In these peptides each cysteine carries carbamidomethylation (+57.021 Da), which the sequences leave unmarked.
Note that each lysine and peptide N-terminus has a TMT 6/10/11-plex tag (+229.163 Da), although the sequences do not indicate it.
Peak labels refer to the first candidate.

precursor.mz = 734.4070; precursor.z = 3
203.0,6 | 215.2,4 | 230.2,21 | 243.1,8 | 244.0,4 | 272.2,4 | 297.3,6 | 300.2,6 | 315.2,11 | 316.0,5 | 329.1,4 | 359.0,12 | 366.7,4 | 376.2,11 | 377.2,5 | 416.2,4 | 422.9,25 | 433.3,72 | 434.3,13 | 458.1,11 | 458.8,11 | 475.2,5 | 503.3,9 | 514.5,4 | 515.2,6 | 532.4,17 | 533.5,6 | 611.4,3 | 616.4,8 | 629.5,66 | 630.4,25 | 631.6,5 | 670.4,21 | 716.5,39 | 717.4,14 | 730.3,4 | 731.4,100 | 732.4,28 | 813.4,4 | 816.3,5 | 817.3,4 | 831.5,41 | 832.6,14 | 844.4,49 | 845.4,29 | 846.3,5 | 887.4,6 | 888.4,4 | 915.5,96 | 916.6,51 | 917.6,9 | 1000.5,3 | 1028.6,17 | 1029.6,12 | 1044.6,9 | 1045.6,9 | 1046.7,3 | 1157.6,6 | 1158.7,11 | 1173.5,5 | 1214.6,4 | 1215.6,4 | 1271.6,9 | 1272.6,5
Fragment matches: 731.4 b5 | 915.5 b7 | 433.3 y2 | 629.5 y4 | 916.6 b7 iso1 | 844.4 b6 | 831.5 y6 | 716.5 y5 | 845.4 b6 iso1 | 732.4 b5 iso1 | 422.9 b6^2 | 630.4 y4 iso1 | 670.4 y12-H2O^2 | 1028.6 b8 | 532.4 y3 | 717.4 y5 iso1 | 832.6 y6 iso1 | 434.3 y2 iso1 | 359.0 y5^2 | 1029.6 b8 iso1 | 315.2 y4^2 | 376.2 y1 | 1271.6 b11 | 1044.6 y9 | 503.3 b3 | 616.4 b4 | 1157.6 b9 | 533.5 y3 iso1 | 1173.5 y10 | 1272.6 b11 iso1 | 475.2 a3 | 813.4 y6-H2O | 1214.6 b10 | 1215.6 b10 iso1 | 611.4 y4-H2O
Assignment: EGSLDLALEGGVDSPVGK, probability 99%
Modifications: only the fixed ones
Share of listed intensity explained: 82%
Bonds covered: 15 of 17
Protein: Harmonin (Ush1c, Q9ES64)
Species: Mus musculus
Observed mass: 2200.199 Da

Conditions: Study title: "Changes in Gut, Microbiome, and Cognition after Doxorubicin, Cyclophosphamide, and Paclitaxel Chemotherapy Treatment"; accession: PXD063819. organism=Mus musculus. Proteins were digested with trypsin. Mass spectrometer: Orbitrap Eclipse. Low-resolution MS/MS; allow 0.5 m/z on fragment masses.